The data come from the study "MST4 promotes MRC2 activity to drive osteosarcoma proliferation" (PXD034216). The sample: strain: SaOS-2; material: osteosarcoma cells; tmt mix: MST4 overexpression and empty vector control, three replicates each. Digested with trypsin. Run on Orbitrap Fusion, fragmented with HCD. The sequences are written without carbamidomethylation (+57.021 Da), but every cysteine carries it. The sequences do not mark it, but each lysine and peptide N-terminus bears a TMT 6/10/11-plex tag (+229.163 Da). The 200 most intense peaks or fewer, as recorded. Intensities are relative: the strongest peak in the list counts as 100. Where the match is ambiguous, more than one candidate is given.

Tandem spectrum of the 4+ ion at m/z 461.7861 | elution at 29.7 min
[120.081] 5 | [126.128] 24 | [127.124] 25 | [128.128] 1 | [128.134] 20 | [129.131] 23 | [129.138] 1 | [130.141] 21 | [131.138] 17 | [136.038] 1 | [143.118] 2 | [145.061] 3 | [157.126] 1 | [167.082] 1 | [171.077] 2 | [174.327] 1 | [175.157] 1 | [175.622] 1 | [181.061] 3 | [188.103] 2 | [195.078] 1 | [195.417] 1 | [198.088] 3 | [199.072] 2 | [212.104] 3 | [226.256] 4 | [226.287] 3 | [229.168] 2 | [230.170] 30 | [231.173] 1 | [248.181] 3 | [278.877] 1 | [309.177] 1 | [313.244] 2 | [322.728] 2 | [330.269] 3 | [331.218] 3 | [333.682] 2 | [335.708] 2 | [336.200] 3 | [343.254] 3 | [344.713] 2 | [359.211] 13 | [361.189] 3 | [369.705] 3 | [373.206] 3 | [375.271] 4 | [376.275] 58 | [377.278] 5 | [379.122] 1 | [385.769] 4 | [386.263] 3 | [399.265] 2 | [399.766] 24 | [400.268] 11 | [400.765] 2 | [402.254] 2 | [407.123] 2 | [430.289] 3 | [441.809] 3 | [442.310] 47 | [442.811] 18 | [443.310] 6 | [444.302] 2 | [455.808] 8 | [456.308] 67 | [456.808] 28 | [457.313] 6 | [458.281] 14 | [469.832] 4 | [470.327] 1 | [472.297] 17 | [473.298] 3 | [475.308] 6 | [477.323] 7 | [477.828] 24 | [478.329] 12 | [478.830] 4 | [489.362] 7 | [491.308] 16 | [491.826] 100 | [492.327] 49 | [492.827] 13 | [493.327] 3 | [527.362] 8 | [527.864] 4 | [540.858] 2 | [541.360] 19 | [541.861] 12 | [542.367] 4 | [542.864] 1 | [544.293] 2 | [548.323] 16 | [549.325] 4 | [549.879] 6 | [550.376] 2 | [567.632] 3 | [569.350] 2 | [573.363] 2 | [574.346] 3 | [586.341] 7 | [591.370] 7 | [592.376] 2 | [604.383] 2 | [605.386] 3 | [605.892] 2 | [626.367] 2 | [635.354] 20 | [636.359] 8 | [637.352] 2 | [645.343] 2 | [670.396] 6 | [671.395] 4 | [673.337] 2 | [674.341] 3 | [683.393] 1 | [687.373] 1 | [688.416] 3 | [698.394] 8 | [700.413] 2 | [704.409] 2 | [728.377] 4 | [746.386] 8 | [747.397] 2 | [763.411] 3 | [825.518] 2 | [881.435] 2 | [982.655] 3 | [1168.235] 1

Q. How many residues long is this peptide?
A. Residues: 12.

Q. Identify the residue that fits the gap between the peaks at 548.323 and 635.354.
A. The spacing comes out at 87.031. That corresponds to serine (S), residue mass 87.032.

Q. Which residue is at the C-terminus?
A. Lysine, symbol K.

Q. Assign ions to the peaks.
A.
y1 376.28
y3 548.32
y4 635.35
y5 763.41
b2^2 322.73
b4^2 399.77
b5^2 456.31
b6^2 491.83
b7^2 541.36
b8^2 605.39
y4-H2O^2 309.18
y5-NH3 746.39
y5-H2O^2 373.21
SG internal 145.06
GPG internal 212.10
whole tag 230.17
tag reporter 126.13
tag reporter 127.12
tag reporter 128.13
tag reporter 128.13
tag reporter 129.13
tag reporter 129.14
tag reporter 130.14
tag reporter 131.14
whole tag iso1 231.17
y1 iso1 377.28
b4^2 iso1 400.27
b5^2 iso1 456.81
b5^2 iso2 457.31
b6^2 iso1 492.33
b6^2 iso2 492.83
b6^2 iso3 493.33
b7^2 iso1 541.86
b7^2 iso2 542.37
b7^2 iso3 542.86
y3 iso1 549.33
b8^2 iso1 605.89
y4 iso1 636.36

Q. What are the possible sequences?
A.
- KGPGLAVQSGDK, 99%

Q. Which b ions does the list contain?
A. b2, b4, b5, b6, b7 and b8.